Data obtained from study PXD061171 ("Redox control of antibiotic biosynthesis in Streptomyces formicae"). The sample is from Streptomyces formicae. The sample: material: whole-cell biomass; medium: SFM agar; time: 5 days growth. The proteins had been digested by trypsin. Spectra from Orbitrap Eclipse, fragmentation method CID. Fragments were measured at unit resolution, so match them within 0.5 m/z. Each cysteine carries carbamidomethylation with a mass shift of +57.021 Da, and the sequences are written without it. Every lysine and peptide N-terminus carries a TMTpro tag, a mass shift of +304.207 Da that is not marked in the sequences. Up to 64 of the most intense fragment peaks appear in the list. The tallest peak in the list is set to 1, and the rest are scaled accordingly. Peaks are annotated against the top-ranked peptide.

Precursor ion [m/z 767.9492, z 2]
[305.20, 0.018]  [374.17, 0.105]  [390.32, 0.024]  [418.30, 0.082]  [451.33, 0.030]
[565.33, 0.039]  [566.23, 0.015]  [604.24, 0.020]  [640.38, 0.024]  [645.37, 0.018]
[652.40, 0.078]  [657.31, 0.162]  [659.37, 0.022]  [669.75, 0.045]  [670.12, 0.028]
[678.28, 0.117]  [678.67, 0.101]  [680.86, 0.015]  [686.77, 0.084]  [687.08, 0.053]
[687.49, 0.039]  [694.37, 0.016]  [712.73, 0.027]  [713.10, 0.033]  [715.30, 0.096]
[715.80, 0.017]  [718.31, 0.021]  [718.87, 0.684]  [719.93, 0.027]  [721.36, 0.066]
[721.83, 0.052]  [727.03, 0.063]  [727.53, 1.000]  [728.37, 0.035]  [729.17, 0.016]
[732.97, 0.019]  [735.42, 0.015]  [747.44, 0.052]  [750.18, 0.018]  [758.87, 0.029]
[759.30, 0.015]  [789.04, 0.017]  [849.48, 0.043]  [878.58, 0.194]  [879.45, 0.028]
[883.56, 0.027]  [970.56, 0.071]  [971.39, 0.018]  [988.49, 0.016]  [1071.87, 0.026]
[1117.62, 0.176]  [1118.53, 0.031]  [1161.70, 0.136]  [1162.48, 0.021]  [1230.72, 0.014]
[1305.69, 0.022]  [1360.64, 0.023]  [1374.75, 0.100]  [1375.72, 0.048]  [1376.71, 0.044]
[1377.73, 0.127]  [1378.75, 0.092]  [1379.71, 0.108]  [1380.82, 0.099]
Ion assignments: y3 374.17, a1 390.32, b1 418.30, b2 565.33, b2+i 566.23, y6-17 640.38, b3 652.40, y6 657.31, b4-18 747.44, precursor-18(2+) 758.87, b5 878.58, b5+i 879.45, y8 883.56, y9 970.56, y9+i 971.39, y10 1117.62, y10+i 1118.53, b8 1161.70, b10 1360.64
Top hit: LFSLLPADQAR
Probability: 99%
PTMs: only the fixed ones
Explained intensity: 27%
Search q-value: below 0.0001
Source protein: 5'-deoxynucleotidase (KY5_3241, A0A291Q990)